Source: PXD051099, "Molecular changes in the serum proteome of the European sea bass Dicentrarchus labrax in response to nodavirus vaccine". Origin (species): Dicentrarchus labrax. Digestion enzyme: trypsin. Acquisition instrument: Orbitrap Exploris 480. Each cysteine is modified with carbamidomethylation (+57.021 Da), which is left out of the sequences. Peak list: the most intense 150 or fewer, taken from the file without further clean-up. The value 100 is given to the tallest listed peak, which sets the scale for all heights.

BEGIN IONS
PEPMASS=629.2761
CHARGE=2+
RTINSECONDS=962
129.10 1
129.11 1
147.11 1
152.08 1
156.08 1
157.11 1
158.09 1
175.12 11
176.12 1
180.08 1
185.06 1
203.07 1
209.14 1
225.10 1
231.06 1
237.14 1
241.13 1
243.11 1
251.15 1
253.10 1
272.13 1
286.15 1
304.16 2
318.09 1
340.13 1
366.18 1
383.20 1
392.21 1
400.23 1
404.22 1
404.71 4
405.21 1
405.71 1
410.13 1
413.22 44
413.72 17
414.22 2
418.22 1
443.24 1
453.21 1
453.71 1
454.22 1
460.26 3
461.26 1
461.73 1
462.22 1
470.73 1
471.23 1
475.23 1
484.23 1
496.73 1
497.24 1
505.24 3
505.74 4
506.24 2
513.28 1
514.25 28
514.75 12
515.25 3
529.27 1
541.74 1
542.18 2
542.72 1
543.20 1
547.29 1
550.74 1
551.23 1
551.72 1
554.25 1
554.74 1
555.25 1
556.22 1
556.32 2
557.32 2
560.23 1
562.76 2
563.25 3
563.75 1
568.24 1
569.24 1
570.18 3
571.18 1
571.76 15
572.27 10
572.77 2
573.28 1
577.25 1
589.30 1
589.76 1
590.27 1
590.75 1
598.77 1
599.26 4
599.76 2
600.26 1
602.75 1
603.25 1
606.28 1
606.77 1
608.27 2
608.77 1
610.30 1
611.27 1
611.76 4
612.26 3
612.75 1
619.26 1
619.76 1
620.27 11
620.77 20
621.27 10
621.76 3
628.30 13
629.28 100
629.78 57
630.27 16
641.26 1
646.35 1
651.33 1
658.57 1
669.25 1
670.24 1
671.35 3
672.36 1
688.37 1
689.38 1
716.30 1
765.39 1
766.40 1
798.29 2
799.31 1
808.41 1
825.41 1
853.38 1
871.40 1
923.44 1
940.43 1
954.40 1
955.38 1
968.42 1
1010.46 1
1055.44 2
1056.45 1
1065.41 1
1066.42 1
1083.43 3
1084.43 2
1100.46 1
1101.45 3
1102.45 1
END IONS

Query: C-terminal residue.
R, arginine.

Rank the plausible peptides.
DDSDHVERER
How sure: 0.99

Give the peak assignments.
ion	m/z
parent²⁺	629.28
parent²⁺+i	629.78
y6²⁺	413.22
y8²⁺	514.25
parent-NH3²⁺	620.77
y6²⁺+i	413.72
y9²⁺	571.76
y8²⁺+i	514.75
y1	175.12
parent-H2O²⁺	620.27
y9²⁺+i	572.27
parent-NH3²⁺+i	621.27
y6-NH3²⁺	404.71
y8-NH3²⁺	505.74
y8²⁺+2i	515.25
y3	460.26
b9	1083.43
y8-H2O²⁺	505.24
y9-NH3²⁺	563.25
b5	570.18
parent-NH3²⁺+2i	621.76
y5-NH3	671.35
y6²⁺+2i	414.22
y9²⁺+2i	572.77
b7	798.29
y8-NH3²⁺+i	506.24
a9	1055.44
b9+i	1084.43
y9-H2O²⁺	562.76
y2	304.16
y7²⁺	470.73
y6-NH3²⁺+i	405.21
y9-NH3²⁺+i	563.75
y5	688.37
y4	589.30
b2	231.06
y1-H2O	157.11
b6	669.25
a9+i	1056.45
y7-NH3²⁺	462.22
b8	954.40
a6	641.26
y6-NH3	808.41
y3-NH3	443.24
a2	203.07
y2-H2O	286.15
b5+i	571.18
HV internal	237.14
b9-NH3	1066.42
SDH internal	340.13
y3+i	461.26
HV-CO internal	209.14
DH internal	253.10
y7²⁺+i	471.23
DH-CO internal	225.10
y1-NH3	158.09
y6-H2O²⁺	404.22
y1+i	176.12
y5+i	689.38
y7-NH3	923.44
b3	318.09
y6-NH3²⁺+2i	405.71
y7-H2O²⁺	461.73
HVE internal	366.18
b9-H2O	1065.41
R immonium	129.11
y8-NH3	1010.46

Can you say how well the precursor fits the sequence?
The calculated m/z equals 629.2764; accordingly, the error equals -0.4 ppm.

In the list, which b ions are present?
b2, b3, b5, b6, b7, b8 and b9.

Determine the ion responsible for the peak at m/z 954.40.
Ion b8 is the peak at m/z 954.40: the first 8 residues (DDSDHVER), charge 1+.